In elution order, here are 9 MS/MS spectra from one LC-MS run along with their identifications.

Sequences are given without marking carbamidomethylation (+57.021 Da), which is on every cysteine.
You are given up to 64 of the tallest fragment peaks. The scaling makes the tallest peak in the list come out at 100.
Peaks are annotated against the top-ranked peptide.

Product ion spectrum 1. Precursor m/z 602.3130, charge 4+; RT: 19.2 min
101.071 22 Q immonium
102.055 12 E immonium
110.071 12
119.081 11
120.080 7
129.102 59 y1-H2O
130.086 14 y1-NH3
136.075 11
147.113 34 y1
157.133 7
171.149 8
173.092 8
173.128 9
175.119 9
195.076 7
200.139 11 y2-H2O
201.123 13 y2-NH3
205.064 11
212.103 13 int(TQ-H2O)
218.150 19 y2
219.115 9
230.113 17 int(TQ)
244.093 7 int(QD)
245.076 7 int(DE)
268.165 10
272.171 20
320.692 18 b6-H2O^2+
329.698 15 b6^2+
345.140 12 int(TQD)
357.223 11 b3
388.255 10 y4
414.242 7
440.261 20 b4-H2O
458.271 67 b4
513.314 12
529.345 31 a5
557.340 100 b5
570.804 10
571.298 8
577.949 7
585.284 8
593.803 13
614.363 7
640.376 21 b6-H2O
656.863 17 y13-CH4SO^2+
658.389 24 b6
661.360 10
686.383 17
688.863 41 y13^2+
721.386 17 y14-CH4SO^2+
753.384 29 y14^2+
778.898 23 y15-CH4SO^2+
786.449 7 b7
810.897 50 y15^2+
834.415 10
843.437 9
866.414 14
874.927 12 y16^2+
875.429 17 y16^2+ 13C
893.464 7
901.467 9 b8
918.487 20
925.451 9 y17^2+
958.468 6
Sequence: RSITVTQDEGIRPSTTM[Oxidation]EGLAK (high, 99%)
Modified residues: oxidation on M17
Molecular formula: C99H172N30O37S
Precursor error: +0.4 ppm
Matched intensity: 72%
Backbone bonds with an ion: 10 of 21
From protein: 3-ketoacyl-CoA thiolase, peroxisomal (ACAA1, P09110)

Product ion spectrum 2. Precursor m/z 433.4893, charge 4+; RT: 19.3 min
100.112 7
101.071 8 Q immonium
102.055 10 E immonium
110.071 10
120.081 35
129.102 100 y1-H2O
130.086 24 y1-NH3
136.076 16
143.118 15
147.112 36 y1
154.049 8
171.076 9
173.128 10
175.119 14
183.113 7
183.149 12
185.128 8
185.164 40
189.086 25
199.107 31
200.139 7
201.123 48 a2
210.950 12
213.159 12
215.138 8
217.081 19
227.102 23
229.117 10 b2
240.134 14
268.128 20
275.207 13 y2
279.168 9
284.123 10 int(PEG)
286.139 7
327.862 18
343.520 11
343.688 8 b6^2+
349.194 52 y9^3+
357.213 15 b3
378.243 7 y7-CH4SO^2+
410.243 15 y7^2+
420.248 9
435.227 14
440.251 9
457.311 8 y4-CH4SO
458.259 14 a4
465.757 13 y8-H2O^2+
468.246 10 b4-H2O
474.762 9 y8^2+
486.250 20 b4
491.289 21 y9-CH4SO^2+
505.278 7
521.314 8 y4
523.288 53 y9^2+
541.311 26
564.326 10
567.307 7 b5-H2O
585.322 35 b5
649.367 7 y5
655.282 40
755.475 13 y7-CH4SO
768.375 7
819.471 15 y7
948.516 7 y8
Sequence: DLKEVTPEGLQM[Oxidation]VKK (high, 99%)
Modified residues: oxidation on M12
Molecular formula: C75H131N19O25S
Precursor error: -0.2 ppm
Matched intensity: 53%
Backbone bonds with an ion: 11 of 14
From protein: Bifunctional phosphoribosylaminoimidazole carboxylase/phosphoribosylaminoimidazole succinocarboxamide synthetase (PAICS, P22234)

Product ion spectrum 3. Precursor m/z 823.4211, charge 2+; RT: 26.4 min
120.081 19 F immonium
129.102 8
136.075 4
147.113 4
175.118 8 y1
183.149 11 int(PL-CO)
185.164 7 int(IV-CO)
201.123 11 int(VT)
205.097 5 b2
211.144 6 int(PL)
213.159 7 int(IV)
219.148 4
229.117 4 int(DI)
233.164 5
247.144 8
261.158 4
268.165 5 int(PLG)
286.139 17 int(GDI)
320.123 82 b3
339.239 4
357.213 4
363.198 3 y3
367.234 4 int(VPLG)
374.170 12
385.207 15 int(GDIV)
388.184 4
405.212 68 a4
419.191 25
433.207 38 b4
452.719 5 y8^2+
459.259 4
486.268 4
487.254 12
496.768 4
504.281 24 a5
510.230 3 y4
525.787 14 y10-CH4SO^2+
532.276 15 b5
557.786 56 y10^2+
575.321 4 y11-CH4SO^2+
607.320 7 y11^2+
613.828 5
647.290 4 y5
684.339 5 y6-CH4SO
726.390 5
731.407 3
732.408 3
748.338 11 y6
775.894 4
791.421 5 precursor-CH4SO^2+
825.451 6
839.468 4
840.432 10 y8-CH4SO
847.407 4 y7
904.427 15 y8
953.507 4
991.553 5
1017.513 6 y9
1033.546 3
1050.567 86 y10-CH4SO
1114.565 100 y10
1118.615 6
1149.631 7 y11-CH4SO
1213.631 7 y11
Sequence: FGDIVPLGVTHM[Oxidation]TSR (high, 99%)
Modified residues: oxidation on M12
Molecular formula: C72H116N20O22S
Precursor error: -1.1 ppm
Matched intensity: 81%
Backbone bonds with an ion: 12 of 14

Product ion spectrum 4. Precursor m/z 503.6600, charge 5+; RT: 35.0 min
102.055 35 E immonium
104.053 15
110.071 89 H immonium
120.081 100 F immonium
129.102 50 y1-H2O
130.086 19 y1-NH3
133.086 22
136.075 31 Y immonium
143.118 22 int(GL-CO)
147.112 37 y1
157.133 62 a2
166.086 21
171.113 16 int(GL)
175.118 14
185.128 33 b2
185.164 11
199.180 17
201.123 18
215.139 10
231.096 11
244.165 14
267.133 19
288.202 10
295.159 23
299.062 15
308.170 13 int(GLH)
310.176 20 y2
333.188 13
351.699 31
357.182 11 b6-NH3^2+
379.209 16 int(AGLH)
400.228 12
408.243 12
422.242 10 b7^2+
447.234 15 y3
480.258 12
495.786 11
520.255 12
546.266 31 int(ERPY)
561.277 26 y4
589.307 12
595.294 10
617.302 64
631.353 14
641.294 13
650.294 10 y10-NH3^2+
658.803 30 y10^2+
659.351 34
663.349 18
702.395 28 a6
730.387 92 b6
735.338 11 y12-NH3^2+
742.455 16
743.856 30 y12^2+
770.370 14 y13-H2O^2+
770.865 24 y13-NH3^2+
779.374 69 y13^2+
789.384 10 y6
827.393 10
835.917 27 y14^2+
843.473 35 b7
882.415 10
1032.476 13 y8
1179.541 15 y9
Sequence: LAERPYIIAGLHFDQEVNHYK selected as M+1 (fairly high, 90%)
Modified residues: none
Molecular formula: C116H173N31O32
Matched intensity: 67%
Backbone bonds with an ion: 13 of 20
From protein: Ethanolamine-phosphate cytidylyltransferase (PCYT2, Q99447)

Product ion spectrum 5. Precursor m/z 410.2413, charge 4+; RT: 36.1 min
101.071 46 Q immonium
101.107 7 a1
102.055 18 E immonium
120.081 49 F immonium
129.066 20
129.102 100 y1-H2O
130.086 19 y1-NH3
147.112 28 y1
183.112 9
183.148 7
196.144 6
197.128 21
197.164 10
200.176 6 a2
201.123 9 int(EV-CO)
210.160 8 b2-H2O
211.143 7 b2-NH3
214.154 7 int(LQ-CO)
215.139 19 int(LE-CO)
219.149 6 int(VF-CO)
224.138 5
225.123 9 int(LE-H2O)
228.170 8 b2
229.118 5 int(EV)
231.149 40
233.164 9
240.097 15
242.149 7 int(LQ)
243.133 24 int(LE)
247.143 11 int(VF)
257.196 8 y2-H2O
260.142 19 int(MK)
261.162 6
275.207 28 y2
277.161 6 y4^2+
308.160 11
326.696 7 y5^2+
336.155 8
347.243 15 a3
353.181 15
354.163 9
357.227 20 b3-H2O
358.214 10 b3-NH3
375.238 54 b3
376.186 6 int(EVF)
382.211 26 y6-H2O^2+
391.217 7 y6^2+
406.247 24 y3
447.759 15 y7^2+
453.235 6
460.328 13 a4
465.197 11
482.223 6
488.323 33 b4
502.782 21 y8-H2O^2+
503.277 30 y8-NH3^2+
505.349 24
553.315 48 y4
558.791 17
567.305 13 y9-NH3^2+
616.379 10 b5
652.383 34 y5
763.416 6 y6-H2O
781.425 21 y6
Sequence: KVFLQQLEVFMKK (high, 99%)
Modified residues: none
Molecular formula: C78H128N18O18S
Precursor error: -0.8 ppm
Matched intensity: 77%
Backbone bonds with an ion: 11 of 12
From protein: Betaine--homocysteine S-methyltransferase 1 (BHMT, Q93088)

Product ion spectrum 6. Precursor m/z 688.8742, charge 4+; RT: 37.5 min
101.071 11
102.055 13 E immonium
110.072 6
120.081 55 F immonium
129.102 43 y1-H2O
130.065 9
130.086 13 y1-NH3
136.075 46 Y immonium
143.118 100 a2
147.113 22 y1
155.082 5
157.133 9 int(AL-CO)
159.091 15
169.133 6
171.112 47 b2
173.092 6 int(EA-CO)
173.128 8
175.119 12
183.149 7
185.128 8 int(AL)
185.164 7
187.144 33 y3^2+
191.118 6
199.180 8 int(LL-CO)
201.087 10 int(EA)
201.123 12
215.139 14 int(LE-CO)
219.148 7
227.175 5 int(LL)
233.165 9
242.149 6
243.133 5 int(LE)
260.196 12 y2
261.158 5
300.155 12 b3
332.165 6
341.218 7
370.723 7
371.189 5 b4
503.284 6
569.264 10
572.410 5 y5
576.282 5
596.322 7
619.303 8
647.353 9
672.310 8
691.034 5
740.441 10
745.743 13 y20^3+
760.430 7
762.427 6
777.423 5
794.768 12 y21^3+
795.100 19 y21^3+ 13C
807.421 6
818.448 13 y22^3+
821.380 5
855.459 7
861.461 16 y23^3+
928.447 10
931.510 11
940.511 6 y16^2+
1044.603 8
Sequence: GLEAFGGLKLEDTYTNKDLDKALLK (fairly high, 90%)
Modified residues: none
Molecular formula: C124H202N30O40
Precursor error: -0.6 ppm
Matched intensity: 66%
Backbone bonds with an ion: 9 of 24
From protein: Hydroxymethylglutaryl-CoA synthase, mitochondrial (HMGCS2, P54868)

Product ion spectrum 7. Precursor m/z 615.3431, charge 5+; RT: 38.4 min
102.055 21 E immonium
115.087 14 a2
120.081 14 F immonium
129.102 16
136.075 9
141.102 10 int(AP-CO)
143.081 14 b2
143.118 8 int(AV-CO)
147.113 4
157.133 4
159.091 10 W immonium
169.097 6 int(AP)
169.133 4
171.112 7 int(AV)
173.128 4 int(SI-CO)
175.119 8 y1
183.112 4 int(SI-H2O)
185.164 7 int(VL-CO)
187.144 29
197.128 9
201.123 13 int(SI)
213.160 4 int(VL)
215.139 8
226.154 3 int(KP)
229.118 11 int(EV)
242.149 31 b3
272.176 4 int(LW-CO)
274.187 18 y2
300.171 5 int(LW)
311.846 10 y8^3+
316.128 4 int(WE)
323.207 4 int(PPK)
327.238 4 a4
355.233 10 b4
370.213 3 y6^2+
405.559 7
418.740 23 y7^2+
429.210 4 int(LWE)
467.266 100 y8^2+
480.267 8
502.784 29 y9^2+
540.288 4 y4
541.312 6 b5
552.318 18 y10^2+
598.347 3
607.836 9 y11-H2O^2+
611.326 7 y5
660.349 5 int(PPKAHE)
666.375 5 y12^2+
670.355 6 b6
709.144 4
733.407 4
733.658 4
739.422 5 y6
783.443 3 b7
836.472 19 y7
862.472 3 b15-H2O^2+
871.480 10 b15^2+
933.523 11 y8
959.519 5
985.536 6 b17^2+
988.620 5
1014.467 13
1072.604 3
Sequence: AAVLWELKKPFSIEEVEVAPPKAHEVR (high, 99%)
Modified residues: none
Molecular formula: C143H226N36O39
Precursor error: -0.5 ppm
Matched intensity: 79%
Backbone bonds with an ion: 16 of 26

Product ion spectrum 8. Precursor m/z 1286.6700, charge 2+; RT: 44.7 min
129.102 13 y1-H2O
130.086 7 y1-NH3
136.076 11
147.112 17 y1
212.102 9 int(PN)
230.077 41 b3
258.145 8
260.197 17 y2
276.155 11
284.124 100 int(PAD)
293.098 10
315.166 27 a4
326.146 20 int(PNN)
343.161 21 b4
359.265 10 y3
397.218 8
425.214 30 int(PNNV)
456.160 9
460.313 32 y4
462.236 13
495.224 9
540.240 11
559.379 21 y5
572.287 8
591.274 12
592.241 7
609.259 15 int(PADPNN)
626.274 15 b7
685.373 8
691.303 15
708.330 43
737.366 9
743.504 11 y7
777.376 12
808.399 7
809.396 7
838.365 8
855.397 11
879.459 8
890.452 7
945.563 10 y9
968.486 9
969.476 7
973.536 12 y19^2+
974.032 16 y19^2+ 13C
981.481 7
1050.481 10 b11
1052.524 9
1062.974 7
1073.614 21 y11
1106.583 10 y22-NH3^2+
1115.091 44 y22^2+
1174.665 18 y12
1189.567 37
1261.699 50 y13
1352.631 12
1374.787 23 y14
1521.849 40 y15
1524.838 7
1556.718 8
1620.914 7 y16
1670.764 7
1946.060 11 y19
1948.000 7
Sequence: DGGIPADPNNVFLSTGASDAIVTVLK selected as M+1 (fairly high, 90%)
Modified residues: none
Molecular formula: C113H183N29O39
Matched intensity: 65%
Backbone bonds with an ion: 16 of 25
From protein: Alanine aminotransferase 1 (GPT, P24298)

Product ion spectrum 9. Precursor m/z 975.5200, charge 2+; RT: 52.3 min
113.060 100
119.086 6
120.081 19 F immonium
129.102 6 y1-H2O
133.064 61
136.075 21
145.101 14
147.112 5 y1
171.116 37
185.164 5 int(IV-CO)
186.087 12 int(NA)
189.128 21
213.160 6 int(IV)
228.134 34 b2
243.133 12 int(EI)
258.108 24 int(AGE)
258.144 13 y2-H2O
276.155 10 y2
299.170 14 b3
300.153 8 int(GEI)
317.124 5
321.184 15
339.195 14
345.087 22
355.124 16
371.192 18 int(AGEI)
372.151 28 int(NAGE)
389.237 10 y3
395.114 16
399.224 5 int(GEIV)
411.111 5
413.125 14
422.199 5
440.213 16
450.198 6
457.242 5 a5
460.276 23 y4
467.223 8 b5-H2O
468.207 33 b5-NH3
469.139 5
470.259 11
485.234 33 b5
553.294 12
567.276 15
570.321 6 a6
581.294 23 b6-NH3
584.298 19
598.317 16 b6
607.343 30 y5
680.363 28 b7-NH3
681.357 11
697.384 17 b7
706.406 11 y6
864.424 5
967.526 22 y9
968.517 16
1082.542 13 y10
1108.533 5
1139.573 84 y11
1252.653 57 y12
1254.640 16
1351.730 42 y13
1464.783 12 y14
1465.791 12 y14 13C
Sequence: LNAGEIVIGDGGFVFALEK selected as M+1 (fairly high, 90%)
Modified residues: none
Molecular formula: C90H141N21O27
Matched intensity: 58%
Backbone bonds with an ion: 14 of 18
From protein: Betaine--homocysteine S-methyltransferase 1 (BHMT, Q93088)

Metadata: The sample was taken from Homo sapiens. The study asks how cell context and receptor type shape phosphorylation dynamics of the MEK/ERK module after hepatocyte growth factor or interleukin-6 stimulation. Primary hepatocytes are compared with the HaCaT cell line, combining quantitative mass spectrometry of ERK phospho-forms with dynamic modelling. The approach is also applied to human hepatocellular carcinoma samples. The protease here was trypsin. Note that fragmentation was by HCD.